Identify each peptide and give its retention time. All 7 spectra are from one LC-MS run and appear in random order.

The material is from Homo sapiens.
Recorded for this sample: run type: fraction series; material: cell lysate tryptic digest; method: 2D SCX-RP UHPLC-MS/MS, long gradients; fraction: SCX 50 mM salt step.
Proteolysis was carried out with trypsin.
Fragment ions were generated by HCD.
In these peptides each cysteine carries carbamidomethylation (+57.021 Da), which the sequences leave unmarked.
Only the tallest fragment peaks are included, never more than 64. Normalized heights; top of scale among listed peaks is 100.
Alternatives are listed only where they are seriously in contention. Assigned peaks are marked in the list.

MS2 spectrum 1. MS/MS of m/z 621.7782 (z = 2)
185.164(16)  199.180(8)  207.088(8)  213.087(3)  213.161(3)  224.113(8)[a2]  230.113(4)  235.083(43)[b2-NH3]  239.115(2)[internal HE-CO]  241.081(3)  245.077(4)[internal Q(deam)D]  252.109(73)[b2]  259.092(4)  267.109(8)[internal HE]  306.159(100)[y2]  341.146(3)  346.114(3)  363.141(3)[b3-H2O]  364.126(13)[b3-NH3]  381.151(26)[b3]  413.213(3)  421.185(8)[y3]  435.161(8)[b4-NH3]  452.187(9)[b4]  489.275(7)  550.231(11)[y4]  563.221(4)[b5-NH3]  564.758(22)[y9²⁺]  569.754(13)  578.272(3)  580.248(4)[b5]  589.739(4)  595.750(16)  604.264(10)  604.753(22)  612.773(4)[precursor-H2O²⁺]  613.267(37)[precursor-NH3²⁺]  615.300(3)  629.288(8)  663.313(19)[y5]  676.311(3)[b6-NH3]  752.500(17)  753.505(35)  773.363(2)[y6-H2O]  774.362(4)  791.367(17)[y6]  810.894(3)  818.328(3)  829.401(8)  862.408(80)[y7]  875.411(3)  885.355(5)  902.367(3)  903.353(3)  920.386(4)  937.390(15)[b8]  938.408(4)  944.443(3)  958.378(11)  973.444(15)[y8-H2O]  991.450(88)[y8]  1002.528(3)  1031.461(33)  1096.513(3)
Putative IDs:
* NHEAQIQ(deam)DMR (almost certain)
Recorded at 34.3 min

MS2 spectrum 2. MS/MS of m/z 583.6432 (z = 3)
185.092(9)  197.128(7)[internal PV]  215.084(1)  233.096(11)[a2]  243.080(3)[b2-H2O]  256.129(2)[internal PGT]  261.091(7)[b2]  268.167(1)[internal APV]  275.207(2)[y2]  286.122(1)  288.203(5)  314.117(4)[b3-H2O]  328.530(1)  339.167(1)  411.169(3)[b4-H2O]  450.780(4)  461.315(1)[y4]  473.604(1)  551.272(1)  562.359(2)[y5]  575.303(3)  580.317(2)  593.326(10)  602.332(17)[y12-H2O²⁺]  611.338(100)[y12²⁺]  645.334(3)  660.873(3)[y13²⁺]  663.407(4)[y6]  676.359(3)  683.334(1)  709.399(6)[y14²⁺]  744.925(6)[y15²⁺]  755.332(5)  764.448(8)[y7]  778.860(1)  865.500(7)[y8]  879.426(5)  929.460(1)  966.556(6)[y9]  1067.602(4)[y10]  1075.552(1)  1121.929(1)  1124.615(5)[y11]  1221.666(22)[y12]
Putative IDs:
* EMAPVPGTTTTTTSVKK (almost certain)
Recorded at 43.3 min

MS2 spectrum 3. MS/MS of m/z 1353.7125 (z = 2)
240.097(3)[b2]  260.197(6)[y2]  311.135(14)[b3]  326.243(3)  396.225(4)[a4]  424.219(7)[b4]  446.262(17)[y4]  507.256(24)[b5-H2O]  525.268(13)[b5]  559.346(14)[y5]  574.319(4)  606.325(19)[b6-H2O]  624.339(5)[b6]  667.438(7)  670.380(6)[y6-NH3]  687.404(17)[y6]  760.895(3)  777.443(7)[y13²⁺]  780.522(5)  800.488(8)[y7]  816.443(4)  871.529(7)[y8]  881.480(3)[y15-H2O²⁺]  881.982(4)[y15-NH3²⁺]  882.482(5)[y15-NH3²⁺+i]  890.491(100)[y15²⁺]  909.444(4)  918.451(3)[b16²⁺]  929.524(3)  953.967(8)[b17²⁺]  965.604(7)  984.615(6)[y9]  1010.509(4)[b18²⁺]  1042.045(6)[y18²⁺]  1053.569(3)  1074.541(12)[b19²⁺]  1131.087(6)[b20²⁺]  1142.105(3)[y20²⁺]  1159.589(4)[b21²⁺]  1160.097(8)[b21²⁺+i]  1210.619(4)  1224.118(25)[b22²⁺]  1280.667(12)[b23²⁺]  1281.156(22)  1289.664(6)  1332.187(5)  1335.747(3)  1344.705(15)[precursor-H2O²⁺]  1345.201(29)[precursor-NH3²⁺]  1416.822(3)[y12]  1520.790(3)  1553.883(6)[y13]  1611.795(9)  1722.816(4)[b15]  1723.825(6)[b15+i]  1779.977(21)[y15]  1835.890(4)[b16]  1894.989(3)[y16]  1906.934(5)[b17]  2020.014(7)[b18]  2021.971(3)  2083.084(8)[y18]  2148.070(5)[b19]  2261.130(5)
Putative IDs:
* (pyro)-QQALTVSTDPEHRFELALQLGELK (almost certain)
Recorded at 138.3 min

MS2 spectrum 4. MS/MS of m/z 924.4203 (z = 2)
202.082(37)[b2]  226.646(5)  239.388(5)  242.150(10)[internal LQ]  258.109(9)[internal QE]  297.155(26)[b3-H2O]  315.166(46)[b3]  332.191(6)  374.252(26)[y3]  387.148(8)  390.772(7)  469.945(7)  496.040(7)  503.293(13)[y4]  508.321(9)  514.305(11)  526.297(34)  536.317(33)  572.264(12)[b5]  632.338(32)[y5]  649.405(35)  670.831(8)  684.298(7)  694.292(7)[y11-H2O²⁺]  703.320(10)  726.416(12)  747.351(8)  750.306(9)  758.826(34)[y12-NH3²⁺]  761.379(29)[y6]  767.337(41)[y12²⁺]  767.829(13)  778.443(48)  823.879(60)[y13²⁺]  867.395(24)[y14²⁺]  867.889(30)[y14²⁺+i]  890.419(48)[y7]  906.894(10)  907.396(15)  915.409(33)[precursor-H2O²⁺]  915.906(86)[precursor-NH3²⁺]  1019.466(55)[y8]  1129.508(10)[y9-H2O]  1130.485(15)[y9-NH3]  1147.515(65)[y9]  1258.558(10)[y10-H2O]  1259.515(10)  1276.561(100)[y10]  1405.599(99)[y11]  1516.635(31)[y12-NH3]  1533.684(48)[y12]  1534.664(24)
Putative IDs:
* NSLQEQ(deam)QEEEEEARK (almost certain)
Recorded at 36.7 min

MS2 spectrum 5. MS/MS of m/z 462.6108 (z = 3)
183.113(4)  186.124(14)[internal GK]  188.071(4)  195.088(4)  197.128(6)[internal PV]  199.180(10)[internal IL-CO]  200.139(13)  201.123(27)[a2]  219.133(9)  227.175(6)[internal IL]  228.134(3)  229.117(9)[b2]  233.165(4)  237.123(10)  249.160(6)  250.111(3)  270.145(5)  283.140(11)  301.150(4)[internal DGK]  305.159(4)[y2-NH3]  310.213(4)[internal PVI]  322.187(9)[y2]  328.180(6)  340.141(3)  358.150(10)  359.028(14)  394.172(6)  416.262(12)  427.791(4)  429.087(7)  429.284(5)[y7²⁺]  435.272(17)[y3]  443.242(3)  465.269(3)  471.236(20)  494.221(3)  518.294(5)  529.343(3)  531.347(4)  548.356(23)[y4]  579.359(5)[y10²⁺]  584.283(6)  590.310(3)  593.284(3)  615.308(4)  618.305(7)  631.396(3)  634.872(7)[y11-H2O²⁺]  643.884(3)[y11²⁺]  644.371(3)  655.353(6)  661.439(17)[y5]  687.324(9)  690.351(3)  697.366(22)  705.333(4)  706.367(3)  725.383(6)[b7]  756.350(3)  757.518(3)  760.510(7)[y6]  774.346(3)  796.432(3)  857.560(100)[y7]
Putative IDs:
* VQ(deam)DGKPVILLFR (almost certain)
Recorded at 99.8 min

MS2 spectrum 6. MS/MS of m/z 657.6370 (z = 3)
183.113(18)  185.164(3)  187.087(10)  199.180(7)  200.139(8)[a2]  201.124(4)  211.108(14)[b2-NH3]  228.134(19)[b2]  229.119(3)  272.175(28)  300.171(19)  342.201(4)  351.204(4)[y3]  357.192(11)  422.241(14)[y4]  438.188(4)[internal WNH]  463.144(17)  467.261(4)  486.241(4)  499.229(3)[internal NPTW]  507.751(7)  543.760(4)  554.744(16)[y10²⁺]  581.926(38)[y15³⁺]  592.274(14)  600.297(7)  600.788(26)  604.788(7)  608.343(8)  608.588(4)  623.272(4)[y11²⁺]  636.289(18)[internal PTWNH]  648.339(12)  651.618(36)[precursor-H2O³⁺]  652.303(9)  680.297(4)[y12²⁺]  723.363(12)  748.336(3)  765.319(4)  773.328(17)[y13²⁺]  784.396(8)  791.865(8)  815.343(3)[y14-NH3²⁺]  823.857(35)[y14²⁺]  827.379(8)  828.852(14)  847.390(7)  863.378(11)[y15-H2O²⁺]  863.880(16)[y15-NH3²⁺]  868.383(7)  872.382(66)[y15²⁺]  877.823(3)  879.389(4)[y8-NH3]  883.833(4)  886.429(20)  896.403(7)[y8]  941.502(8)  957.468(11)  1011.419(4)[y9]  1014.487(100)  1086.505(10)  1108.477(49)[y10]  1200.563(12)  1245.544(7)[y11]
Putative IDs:
* LNPTWNHPDQ(deam)DTEAGFK (almost certain)
Recorded at 70.6 min

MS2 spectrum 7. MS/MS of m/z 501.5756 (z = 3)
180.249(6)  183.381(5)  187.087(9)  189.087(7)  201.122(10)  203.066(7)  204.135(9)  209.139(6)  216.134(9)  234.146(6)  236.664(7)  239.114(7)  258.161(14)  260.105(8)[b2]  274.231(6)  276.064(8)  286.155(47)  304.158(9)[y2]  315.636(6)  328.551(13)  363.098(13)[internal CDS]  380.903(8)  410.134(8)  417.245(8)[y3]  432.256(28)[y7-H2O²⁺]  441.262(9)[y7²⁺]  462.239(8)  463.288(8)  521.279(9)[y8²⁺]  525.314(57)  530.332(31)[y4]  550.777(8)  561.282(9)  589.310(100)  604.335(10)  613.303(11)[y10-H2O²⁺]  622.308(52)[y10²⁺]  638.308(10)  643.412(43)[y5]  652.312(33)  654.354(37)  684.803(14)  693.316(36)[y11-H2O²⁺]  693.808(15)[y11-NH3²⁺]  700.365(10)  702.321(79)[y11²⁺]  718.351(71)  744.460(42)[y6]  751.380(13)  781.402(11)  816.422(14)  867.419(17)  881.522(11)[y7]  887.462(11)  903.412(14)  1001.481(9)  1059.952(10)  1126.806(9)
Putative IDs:
* VCDSCHTLLLQ(deam)R (almost certain)
Recorded at 60.2 min